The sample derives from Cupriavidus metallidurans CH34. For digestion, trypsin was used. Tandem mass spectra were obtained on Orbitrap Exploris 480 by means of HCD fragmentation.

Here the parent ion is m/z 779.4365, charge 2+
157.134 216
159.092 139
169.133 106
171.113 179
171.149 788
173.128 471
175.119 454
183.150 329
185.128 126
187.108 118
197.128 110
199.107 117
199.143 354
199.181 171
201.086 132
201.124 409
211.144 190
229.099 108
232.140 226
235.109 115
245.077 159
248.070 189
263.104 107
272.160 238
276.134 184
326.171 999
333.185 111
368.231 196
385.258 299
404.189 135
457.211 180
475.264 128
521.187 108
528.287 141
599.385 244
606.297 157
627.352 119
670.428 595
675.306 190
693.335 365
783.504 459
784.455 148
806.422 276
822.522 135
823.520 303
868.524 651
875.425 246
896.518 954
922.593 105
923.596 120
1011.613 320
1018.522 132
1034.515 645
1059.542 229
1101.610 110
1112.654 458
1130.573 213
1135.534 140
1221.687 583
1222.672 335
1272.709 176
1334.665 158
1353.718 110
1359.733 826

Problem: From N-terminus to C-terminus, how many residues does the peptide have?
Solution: Peptide length = 14 residues.

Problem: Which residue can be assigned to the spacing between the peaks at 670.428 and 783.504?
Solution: A gap of 113.076 fits leucine or isoleucine (L/I), residue mass 113.084.

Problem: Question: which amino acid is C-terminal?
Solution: Residue: arginine (R).

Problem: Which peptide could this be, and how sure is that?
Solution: VVSC[Carbamidomethyl]TDLLATLPLR
Confidence in the match: 99%

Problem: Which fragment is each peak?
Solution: a2 = 171.149, y1 = 175.119, b2 = 199.143, y3-NH3 = 368.231, y3 = 385.258, y5 = 599.385, y6 = 670.428, y7 = 783.504, y9 = 1011.613, y10 = 1112.654, y11 = 1272.709, y12 = 1359.733

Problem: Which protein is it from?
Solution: Transcriptional regulator, LysR-family (Rmet_0969, Q1LPS1), residues 235 to 248.

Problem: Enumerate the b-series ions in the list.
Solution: b2.

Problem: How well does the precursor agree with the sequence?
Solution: With a calculated m/z of 779.4371, the error comes to -0.7 ppm.

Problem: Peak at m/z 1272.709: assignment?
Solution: The ion y11 accounts for m/z 1272.709: the last 11 residues (CTDLLATLPLR), charge 1+.